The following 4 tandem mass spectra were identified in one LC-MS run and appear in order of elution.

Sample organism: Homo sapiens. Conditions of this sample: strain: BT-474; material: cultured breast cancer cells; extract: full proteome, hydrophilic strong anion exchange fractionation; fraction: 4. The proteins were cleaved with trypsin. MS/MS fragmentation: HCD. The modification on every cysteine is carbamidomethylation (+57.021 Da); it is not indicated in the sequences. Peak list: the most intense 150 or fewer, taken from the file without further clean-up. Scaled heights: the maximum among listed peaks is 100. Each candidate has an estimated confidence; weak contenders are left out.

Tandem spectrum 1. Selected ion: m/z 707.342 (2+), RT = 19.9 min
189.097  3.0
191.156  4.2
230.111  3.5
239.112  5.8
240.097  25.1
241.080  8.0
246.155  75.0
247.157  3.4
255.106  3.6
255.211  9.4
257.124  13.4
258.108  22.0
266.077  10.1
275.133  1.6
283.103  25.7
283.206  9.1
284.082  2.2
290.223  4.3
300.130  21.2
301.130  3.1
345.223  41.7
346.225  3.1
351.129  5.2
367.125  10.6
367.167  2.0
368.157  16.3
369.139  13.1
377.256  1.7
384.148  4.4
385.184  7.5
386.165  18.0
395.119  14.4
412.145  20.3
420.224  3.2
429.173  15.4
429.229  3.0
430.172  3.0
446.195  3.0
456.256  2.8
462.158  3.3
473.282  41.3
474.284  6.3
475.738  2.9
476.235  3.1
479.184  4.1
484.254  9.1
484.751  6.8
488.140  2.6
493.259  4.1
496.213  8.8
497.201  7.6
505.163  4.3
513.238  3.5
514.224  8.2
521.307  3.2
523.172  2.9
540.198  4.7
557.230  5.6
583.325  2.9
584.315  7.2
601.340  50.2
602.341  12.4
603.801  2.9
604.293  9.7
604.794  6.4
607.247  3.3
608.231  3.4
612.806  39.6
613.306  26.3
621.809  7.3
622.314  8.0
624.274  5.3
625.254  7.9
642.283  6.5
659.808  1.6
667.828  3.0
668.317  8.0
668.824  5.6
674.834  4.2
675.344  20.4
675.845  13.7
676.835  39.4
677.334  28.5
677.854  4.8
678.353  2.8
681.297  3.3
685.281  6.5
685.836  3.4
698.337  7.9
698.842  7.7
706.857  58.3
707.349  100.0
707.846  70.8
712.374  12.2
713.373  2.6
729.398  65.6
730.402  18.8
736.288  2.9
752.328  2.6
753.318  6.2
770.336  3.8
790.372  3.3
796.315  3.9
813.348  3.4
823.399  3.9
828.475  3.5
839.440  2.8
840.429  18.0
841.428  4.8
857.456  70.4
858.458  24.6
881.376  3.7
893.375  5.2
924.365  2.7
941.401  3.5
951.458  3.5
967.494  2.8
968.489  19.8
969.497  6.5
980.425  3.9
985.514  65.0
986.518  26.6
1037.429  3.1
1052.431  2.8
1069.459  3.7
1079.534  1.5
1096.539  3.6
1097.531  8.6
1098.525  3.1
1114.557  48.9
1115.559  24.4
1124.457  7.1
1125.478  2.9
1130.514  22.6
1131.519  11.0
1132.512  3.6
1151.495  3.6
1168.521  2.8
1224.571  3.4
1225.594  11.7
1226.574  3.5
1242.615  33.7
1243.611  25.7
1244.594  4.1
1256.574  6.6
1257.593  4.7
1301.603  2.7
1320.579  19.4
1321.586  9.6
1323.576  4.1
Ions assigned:
- 246.155: y2
- 345.223: y3
- 473.282: y4
- 601.340: y5
- 729.398: y6
- 857.456: y7
- 429.229: y7++
- 985.514: y8
- 493.259: y8++
- 1114.557: y9
- 1242.615: y10
- 621.809: y10++
- 300.130: b2
- 429.173: b3
- 557.230: b4
- 685.281: b5
- 813.348: b6
- 941.401: b7
- 1069.459: b8
- 1168.521: b9
- 456.256: y4-NH3
- 584.315: y5-NH3
- 712.374: y6-NH3
- 840.429: y7-NH3
- 968.489: y8-NH3
- 1096.539: y9-H2O
- 1097.531: y9-NH3
- 1225.594: y10-NH3
- 612.806: y10-H2O++
- 283.103: b2-NH3
- 412.145: b3-NH3
- 540.198: b4-NH3
- 796.315: b6-NH3
- 1052.431: b8-NH3
- 1151.495: b9-NH3
- 698.337: parent-H2O++
- 230.111: QE-CO internal
- 240.097: QE-H2O internal
- 257.124: QQ internal
- 258.108: QE internal
- 368.157: QEQ-H2O internal
- 385.184: QQQ internal
- 386.165: QEQ internal
- 484.254: QQQV internal
- 513.238: QQQQ internal
- 514.224: QEQQ internal
- 247.157: y2 isotope
- 301.130: b2 isotope
- 346.225: y3 isotope
- 430.172: b3 isotope
- 474.284: y4 isotope
- 602.341: y5 isotope
- 613.306: y10-H2O++ isotope
- 622.314: y10++ isotope
- 698.842: parent-H2O++ isotope
- 713.373: y6-NH3 isotope
- 730.402: y6 isotope
- 841.428: y7-NH3 isotope
- 858.458: y7 isotope
- 969.497: y8-NH3 isotope
- 986.518: y8 isotope
- 1098.525: y9-NH3 isotope
- 1115.559: y9 isotope
- 1243.611: y10 isotope
Candidate: [Carbamyl]-QQEQQQQQVAR - very strong, 99%
Calculated monoisotopic mass: 1412.6757 Da; Bond coverage: 9 of 10; Taxon: Homo sapiens; Measured neutral mass: 1412.669 Da

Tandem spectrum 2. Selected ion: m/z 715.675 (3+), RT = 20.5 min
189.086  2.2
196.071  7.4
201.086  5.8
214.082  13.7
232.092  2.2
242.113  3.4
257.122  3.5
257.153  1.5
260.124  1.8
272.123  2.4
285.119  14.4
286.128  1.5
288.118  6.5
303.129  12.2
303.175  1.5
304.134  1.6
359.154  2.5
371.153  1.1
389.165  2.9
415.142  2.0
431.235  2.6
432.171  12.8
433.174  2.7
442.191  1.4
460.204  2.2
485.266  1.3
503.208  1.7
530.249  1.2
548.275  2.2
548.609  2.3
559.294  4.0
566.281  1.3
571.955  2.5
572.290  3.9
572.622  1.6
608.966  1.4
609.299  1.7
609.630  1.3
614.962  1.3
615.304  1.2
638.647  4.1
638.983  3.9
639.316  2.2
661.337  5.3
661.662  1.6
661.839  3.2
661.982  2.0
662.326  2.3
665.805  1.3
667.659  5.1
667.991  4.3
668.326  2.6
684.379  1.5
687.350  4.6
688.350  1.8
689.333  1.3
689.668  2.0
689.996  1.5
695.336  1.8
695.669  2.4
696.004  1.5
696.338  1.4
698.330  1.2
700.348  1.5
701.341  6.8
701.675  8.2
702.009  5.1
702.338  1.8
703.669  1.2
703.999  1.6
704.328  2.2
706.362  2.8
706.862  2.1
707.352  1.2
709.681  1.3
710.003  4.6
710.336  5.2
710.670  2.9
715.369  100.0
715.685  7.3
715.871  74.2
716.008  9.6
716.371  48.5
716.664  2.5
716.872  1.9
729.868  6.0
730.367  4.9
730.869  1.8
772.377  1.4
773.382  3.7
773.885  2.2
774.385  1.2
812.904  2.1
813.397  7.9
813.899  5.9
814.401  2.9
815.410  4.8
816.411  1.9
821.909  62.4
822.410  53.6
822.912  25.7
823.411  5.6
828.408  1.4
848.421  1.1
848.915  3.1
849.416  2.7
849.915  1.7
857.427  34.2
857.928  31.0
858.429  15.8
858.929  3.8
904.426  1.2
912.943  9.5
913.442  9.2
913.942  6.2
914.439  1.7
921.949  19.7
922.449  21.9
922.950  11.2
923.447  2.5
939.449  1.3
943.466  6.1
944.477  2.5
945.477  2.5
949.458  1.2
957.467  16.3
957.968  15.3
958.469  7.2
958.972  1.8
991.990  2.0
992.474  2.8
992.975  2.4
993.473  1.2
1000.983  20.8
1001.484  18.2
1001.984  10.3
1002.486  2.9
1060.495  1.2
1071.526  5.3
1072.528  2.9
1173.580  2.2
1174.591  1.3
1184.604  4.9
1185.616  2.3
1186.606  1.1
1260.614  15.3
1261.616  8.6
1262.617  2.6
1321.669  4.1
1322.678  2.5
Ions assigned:
- 303.175: y2
- 431.235: y3
- 559.294: y4
- 687.350: y5
- 815.410: y6
- 943.466: y7
- 1071.526: y8
- 1184.604: y9
- 1321.669: y10
- 661.337: y10++
- 729.868: y11++
- 773.382: y12++
- 821.909: y13++
- 857.427: y14++
- 921.949: y15++
- 957.467: y16++
- 638.647: y16+++
- 1000.983: y17++
- 667.659: y17+++
- 232.092: b2
- 303.129: b3
- 432.171: b4
- 503.208: b5
- 665.805: b12++
- 812.904: y13-H2O++
- 813.397: y13-NH3++
- 848.421: y14-H2O++
- 848.915: y14-NH3++
- 912.943: y15-H2O++
- 992.474: y17-NH3++
- 214.082: b2-H2O
- 285.119: b3-H2O
- 710.003: parent-NH3+++
- 201.086: AE internal
- 257.122: QQ internal
- 272.123: AEA internal
- 288.118: SAE internal
- 359.154: SAEA internal
- 572.290: PSHHL internal
- 700.348: PSHHLQ internal
- 304.134: b3 isotope
- 433.174: b4 isotope
- 638.983: y16+++ isotope
- 639.316: y16+++ 2nd isotope
- 661.839: y10++ isotope
- 667.991: y17+++ isotope
- 668.326: y17+++ 2nd isotope
- 688.350: y5 isotope
- 710.336: parent-NH3+++ isotope
- 710.670: parent-NH3+++ 2nd isotope
- 730.367: y11++ isotope
- 730.869: y11++ 2nd isotope
- 773.885: y12++ isotope
- 774.385: y12++ 2nd isotope
- 813.899: y13-NH3++ isotope
- 814.401: y13-NH3++ 2nd isotope
- 816.411: y6 isotope
- 822.410: y13++ isotope
- 822.912: y13++ 2nd isotope
- 823.411: y13++ 3rd isotope
- 849.416: y14-NH3++ isotope
- 849.915: y14-NH3++ 2nd isotope
- 857.928: y14++ isotope
- 858.429: y14++ 2nd isotope
- 858.929: y14++ 3rd isotope
- 913.442: y15-H2O++ isotope
- 913.942: y15-H2O++ 2nd isotope
- 914.439: y15-H2O++ 3rd isotope
- 922.449: y15++ isotope
- 922.950: y15++ 2nd isotope
- 923.447: y15++ 3rd isotope
- 944.477: y7 isotope
- 945.477: y7 2nd isotope
- 957.968: y16++ isotope
- 958.469: y16++ 2nd isotope
- 958.972: y16++ 3rd isotope
- 992.975: y17-NH3++ isotope
- 993.473: y17-NH3++ 2nd isotope
- 1001.484: y17++ isotope
- 1001.984: y17++ 2nd isotope
- 1002.486: y17++ 3rd isotope
- 1072.528: y8 isotope
- 1185.616: y9 isotope
- 1322.678: y10 isotope
Candidate: [Carbamyl]-TSAEAPSHHLQQQQQQQR - very strong, 99%
Calculated monoisotopic mass: 2144.0107 Da; Bond coverage: 16 of 17; Taxon: Homo sapiens; Measured neutral mass: 2144.003 Da

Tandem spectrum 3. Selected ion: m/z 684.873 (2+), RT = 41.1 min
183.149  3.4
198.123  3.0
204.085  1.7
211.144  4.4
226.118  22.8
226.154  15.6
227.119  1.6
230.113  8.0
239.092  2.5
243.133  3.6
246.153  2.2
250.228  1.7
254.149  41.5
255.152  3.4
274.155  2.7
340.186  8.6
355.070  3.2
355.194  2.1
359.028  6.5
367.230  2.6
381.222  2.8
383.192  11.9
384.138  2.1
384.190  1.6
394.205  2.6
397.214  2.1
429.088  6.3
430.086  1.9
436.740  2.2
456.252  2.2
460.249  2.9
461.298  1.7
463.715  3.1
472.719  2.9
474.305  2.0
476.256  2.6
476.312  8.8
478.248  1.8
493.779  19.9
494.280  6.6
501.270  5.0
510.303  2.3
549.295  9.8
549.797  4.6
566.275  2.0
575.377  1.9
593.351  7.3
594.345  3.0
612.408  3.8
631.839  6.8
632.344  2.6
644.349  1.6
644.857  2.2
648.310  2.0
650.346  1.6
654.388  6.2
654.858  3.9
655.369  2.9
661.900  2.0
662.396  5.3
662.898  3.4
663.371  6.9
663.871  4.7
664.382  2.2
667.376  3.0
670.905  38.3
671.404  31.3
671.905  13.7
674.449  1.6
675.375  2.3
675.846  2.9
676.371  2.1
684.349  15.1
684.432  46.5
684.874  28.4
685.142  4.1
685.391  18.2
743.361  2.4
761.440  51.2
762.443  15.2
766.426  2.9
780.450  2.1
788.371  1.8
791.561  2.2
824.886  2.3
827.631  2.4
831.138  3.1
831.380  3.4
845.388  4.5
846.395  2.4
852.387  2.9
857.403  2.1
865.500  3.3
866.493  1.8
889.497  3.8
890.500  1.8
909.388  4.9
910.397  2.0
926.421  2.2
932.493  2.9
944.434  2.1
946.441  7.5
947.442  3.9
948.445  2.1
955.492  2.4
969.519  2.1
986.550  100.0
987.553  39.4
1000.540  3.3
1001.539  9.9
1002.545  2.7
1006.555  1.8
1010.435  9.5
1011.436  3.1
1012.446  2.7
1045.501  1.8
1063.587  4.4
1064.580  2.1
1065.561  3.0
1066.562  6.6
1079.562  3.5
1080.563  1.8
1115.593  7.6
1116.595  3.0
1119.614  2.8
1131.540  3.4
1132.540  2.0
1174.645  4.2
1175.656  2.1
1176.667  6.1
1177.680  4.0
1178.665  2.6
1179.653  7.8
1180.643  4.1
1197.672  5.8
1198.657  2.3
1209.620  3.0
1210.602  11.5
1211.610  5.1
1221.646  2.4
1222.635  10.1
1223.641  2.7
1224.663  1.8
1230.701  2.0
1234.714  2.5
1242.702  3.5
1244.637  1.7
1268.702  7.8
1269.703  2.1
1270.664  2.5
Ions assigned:
- 246.153: y2
- 593.351: y5
- 761.440: y7
- 381.222: y7++
- 889.497: y8
- 986.550: y9
- 493.779: y9++
- 1115.593: y10
- 254.149: b2
- 383.192: b3
- 436.740: y8-NH3++
- 969.519: y9-NH3
- 549.295: y10-H2O++
- 226.154: a2
- 355.194: a3
- 684.874: parent++
- 198.123: PQ-CO internal
- 226.118: PQ internal
- 243.133: LE internal
- 340.186: LEP internal
- 394.205: PQPA internal
- 227.119: PQ internal isotope
- 255.152: b2 isotope
- 494.280: y9++ isotope
- 549.797: y10-H2O++ isotope
- 762.443: y7 isotope
- 890.500: y8 isotope
- 987.553: y9 isotope
- 1116.595: y10 isotope
Candidate: [Carbamyl]-PLEPQPAPHLAR - very strong, 99%
Calculated monoisotopic mass: 1367.7310 Da; Bond coverage: 6 of 11; Taxon: Homo sapiens; Measured neutral mass: 1367.731 Da

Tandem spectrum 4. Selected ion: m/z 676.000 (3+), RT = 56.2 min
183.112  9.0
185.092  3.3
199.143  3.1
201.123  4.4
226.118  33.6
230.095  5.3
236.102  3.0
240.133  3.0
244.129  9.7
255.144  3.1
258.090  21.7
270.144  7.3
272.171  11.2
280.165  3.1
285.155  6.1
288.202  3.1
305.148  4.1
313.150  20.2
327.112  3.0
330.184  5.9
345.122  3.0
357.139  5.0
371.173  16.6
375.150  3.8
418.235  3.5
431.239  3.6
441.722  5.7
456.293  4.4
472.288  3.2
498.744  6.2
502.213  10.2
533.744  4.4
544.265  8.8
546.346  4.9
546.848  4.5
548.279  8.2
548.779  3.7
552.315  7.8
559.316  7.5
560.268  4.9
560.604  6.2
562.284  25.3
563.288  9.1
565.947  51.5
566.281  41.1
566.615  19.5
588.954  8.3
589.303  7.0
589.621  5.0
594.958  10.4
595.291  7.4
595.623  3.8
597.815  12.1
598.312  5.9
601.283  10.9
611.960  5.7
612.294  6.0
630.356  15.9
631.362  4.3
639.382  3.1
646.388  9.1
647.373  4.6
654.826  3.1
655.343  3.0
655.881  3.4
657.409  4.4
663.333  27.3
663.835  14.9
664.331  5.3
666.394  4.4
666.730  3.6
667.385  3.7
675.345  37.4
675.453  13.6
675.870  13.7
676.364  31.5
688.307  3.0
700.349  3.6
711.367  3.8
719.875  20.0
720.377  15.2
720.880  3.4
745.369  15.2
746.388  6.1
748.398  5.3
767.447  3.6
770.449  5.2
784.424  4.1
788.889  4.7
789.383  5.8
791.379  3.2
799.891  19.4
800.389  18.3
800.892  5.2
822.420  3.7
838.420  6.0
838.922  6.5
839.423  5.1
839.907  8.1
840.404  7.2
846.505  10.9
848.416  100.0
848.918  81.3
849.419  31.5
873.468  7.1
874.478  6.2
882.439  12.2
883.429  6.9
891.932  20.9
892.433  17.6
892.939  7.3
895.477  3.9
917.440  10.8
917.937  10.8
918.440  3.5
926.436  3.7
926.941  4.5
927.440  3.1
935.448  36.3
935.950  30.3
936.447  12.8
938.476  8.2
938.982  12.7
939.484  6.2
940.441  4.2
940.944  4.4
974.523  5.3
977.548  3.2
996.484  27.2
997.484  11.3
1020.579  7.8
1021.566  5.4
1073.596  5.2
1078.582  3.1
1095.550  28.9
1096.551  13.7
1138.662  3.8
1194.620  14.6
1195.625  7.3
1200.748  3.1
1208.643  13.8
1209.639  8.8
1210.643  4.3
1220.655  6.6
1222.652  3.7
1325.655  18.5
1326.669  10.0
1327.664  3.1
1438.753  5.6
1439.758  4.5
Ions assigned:
- 272.171: y2
- 472.288: y4
- 559.316: y5
- 280.165: y5++
- 630.356: y6
- 882.439: y8
- 441.722: y8++
- 996.484: y9
- 498.744: y9++
- 1095.550: y10
- 548.279: y10++
- 1194.620: y11
- 597.815: y11++
- 1325.655: y12
- 663.333: y12++
- 1438.753: y13
- 719.875: y13++
- 799.891: y14++
- 848.416: y15++
- 565.947: y15+++
- 891.932: y16++
- 594.958: y16+++
- 935.448: y17++
- 244.129: b2
- 926.436: b17++
- 255.144: y2-NH3
- 589.303: y11-NH3++
- 654.826: y12-NH3++
- 711.367: y13-NH3++
- 791.379: y14-NH3++
- 839.907: y15-NH3++
- 226.118: b2-H2O
- 313.150: b3-H2O
- 917.440: b17-H2O++
- 183.112: SI-H2O internal
- 185.092: SP internal
- 199.143: VV internal
- 201.123: SI internal
- 230.095: PC-CO internal
- 258.090: PC internal
- 327.112: SPC-H2O internal
- 330.184: MVV internal
- 345.122: SPC internal
- 371.173: PCI internal
- 502.213: PCIM internal
- 601.283: PCIMV internal
- 700.349: PCIMVV internal
- 548.779: y10++ isotope
- 566.281: y15+++ isotope
- 566.615: y15+++ 2nd isotope
- 595.291: y16+++ isotope
- 595.623: y16+++ 2nd isotope
- 598.312: y11++ isotope
- 631.362: y6 isotope
- 663.835: y12++ isotope
- 664.331: y12++ 2nd isotope
- 720.377: y13++ isotope
- 720.880: y13++ 2nd isotope
- 800.389: y14++ isotope
- 800.892: y14++ 2nd isotope
- 840.404: y15-NH3++ isotope
- 848.918: y15++ isotope
- 849.419: y15++ 2nd isotope
- 892.433: y16++ isotope
- 892.939: y16++ 2nd isotope
- 917.937: b17-H2O++ isotope
- 918.440: b17-H2O++ 2nd isotope
- 926.941: b17++ isotope
- 927.440: b17++ 2nd isotope
- 935.950: y17++ isotope
- 936.447: y17++ 2nd isotope
- 997.484: y9 isotope
- 1096.551: y10 isotope
- 1195.625: y11 isotope
- 1326.669: y12 isotope
- 1327.664: y12 2nd isotope
- 1439.758: y13 isotope
Candidate: [Carbamyl]-LSSPCIMVVNHDASSIPR - very strong, 99%
Calculated monoisotopic mass: 2024.9772 Da; Bond coverage: 15 of 17; Taxon: Homo sapiens; Measured neutral mass: 2024.978 Da